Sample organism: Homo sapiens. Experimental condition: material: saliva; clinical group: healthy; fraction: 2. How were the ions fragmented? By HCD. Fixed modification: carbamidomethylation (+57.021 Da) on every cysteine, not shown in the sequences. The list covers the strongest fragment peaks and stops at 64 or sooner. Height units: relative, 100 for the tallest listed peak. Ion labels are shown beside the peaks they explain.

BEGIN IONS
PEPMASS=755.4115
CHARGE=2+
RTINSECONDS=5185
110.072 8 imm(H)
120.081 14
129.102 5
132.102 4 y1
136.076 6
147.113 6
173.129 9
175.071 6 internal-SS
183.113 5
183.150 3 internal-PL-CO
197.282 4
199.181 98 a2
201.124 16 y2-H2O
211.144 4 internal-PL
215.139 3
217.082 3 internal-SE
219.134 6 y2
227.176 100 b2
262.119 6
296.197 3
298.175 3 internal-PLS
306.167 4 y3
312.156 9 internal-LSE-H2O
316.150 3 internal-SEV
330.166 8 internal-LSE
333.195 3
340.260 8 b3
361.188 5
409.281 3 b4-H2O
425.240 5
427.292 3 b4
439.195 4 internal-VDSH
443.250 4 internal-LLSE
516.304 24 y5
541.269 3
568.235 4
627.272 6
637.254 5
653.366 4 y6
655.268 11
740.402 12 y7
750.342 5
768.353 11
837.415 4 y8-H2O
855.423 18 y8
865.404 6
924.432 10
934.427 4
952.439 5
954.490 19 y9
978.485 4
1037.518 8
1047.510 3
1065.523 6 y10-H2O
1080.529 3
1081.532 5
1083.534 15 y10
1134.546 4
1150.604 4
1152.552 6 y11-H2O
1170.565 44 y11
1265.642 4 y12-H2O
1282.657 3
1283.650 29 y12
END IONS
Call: LLLSEVDSHPLSSL (0.99)
Molecular formula: C67H112N16O23; Monoisotopic mass: 1508.8086 Da; Error: -0.1 ppm; Matched intensity: 73%; Bond coverage: 11 of 13; Organism: Homo sapiens; Residues whose order the peaks leave open: P10-L11